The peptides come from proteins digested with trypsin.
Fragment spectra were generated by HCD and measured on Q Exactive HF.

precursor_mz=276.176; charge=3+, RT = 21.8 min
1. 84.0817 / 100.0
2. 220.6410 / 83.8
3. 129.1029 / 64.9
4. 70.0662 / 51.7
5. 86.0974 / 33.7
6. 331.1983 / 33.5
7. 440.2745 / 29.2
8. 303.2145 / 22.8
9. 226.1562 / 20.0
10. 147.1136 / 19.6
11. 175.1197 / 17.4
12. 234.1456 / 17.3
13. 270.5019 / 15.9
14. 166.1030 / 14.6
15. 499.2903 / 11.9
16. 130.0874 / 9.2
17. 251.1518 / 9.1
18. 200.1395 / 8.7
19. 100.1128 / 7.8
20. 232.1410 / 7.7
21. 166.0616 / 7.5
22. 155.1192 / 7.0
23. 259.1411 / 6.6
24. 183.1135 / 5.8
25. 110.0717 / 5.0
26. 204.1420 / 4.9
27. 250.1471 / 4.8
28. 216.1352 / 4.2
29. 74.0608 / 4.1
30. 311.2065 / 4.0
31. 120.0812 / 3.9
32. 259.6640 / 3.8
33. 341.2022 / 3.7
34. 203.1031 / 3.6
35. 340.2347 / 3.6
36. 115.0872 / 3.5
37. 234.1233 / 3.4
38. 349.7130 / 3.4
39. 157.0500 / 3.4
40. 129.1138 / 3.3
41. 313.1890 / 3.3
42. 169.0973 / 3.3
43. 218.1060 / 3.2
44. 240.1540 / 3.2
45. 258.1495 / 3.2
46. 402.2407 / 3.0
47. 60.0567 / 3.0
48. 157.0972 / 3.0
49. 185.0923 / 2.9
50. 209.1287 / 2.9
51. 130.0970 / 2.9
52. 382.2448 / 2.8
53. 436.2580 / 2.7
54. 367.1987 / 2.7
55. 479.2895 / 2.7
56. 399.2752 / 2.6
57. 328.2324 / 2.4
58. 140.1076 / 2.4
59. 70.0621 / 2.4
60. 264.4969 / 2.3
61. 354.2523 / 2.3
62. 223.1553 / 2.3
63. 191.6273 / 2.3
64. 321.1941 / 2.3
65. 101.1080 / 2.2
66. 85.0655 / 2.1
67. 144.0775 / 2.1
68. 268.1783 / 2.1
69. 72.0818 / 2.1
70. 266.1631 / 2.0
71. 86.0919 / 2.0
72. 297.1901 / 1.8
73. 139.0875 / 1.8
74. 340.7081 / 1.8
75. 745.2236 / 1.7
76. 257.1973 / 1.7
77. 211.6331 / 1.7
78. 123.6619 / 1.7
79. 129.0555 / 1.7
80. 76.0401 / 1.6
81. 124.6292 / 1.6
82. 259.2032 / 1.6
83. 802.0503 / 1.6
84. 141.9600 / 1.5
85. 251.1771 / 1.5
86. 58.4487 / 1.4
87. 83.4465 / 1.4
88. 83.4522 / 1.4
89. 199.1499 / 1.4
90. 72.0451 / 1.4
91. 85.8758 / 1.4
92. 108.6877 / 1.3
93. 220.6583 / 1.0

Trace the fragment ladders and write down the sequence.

The precursor has m/z 276.176 and charge 3+, which gives a neutral mass of 825.506 Da.

Start at 19.018 (water plus a proton) and follow the y series from the C-terminus:
y1 147.1136: +128.0958 = K
y2 234.1456: +87.0320 = S
y3 331.1983: +97.0527 = P
y4 402.2407: +71.0424 = A
y5 499.2903: +97.0496 = P
Mass difference, last y ion to MH+: 327.22 = a stretch of undetermined residues

Start at 1.007 (a proton) and follow the b series from the N-terminus:
b2 200.1395: +199.1322 = a gap that could be A + K
b3 328.2324: +128.0929 = K

Sequence with mass gaps: {199.1322}KPAPSK.

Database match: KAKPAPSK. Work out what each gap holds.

- KA: calculated 199.132, observed 199.1322
Its calculated mass is 825.507 Da, and the precursor gives 825.506.

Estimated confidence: secure
Marked peaks:
- 84.0817: Imm-K-NH3
- 129.1029: y1-H2O
- 70.0662: Imm-P
- 331.1983: y3
- 147.1136: y1
- 234.1456: y2
- 270.5019: parent-NH3 3+
- 166.1030: y3 2+
- 499.2903: y5
- 130.0874: y1-NH3
- 200.1395: b2
- 183.1135: b2-NH3
- 204.1420: b4-H2O 2+
- 250.1471: y5 2+
- 216.1352: y2-H2O
- 74.0608: y1 2+
- 311.2065: b3-NH3
- 341.2022: y7-NH3 2+
- 349.7130: y7 2+
- 313.1890: y3-H2O
- 240.1540: b5-NH3 2+
- 402.2407: y4
- 157.0972: y3-H2O 2+
- 479.2895: b5-NH3
- 328.2324: b3
- 101.1080: a1
- 297.1901: b6 2+
- 340.7081: b7 2+